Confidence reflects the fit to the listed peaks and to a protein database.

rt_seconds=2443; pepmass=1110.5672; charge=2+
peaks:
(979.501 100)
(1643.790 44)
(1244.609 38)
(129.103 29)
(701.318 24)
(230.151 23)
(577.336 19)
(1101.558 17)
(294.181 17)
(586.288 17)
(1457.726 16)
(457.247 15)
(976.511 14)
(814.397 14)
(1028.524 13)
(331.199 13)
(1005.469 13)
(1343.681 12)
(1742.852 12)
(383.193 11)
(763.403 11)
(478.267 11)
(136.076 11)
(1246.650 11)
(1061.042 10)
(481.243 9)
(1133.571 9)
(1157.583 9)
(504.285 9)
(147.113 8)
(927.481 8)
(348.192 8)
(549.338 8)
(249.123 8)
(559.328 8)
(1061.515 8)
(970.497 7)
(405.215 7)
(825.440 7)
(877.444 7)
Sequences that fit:
* VYPGIDSEILKFYVDNGYK (99%)
Mods: none; Formula: C105H154N22O31; Theoretical neutral mass: 2219.1150 Da; Mass error: +2.2 ppm; Explained intensity: 40%; Bond coverage: 9 of 18; From protein: Glutamyl-tRNA(Gln) amidotransferase subunit D (gatD, P61400); Position in protein: 296-314; Species: Methanococcus maripaludis; Precursor neutral mass: 2219.120 Da; Order taken from the database: P3-I9, F12-Y13, V14-D15, G17-Y18
Matched peaks:
979.50 y17(2+)
129.10 y1-H2O
1101.56 prec-H2O(2+)
1005.47 y8
383.19 PGID internal
763.40 b13(2+)
136.08 imm Y
1246.65 y10
1061.04 y18(2+)
481.24 y4
1133.57 y9
147.11 y1
927.48 b16(2+)
970.50 y17-H2O(2+)

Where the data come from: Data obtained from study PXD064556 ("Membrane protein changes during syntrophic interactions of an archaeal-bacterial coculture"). Organisms in this study: Nitratidesulfovibrio vulgaris str. Hildenborough and Methanococcus maripaludis S2. Experimental condition: treatment: monoculture; material: whole cells; medium: CCMA medium, anaerobic, 37 °C; time: stationary phase. Digestion enzyme: trypsin. Measured on Orbitrap Exploris 480 (HCD).